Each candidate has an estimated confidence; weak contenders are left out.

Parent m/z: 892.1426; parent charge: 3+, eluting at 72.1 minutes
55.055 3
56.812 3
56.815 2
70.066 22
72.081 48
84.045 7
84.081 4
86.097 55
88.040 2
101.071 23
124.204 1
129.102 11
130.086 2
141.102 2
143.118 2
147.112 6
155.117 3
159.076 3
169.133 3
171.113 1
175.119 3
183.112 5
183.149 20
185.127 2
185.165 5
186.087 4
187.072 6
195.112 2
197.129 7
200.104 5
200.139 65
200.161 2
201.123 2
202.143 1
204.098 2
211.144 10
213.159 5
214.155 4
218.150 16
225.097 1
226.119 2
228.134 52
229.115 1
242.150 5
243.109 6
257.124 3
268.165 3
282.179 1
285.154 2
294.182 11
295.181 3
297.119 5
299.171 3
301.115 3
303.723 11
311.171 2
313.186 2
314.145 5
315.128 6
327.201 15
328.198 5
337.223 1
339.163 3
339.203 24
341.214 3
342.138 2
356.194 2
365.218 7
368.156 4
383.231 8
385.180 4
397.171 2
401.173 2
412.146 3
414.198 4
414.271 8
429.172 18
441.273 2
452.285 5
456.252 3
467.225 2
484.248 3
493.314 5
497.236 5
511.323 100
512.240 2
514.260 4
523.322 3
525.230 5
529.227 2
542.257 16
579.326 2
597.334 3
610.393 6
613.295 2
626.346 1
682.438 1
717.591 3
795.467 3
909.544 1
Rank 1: DAQNIADDLGQDLVLVQANAVPPVAK
Assignment confidence: 90%
Lower-ranked matches: none
Intensity explained: 75%
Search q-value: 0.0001
Order taken from the database: D1-A2, D7-A18, P23-V24
Explained peaks: 147.112 -> y1, 218.150 -> y2, 414.271 -> y4, 511.323 -> y5, 610.393 -> y6, 341.214 -> y7++, 795.467 -> y8, 187.072 -> b2, 315.128 -> b3, 429.172 -> b4, 542.257 -> b5, 613.295 -> b6, 129.102 -> y1-H2O, 130.086 -> y1-NH3, 200.139 -> y2-H2O, 201.123 -> y2-NH3, 297.119 -> b3-H2O, 412.146 -> b4-NH3, 525.230 -> b5-NH3, 88.040 -> a1, 159.076 -> a2, 514.260 -> a5, 143.118 -> internal LG-CO, 169.133 -> internal VP-CO, 171.113 -> internal LG, 185.127 -> internal IA, 185.165 -> internal LV-CO, 186.087 -> internal GQ, 195.112 -> internal PP, 197.129 -> internal VP, 200.104 -> internal AQ, 213.159 -> internal LV, 228.134 -> internal NI, 243.109 -> internal QN, 257.124 -> internal ANA, 268.165 -> internal AVP, 285.154 -> internal NAV, 294.182 -> internal VPP, 299.171 -> internal NIA, 301.115 -> internal GQD, 314.145 -> internal AQN, 356.194 -> internal QNI, 365.218 -> internal AVPP, 385.180 -> internal QANA, 414.198 -> internal NIAD, 441.273 -> internal DLVL, 70.066 -> immonium P, 72.081 -> immonium V, 84.045 -> immonium Q-NH3, 84.081 -> immonium K-NH3, 86.097 -> immonium L/I, 101.071 -> immonium Q

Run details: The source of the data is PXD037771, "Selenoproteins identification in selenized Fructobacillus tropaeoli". The sample under study is from Fructobacillus tropaeoli. Sample conditions: strain: CRL 2034; material: cell-free extract; medium: MRSf; time: 24 h growth; extract: size-exclusion chromatography selenium peak fraction, trypsin digest. Digestion protease: trypsin. Precursors were fragmented using HCD; instrument: Q Exactive HF.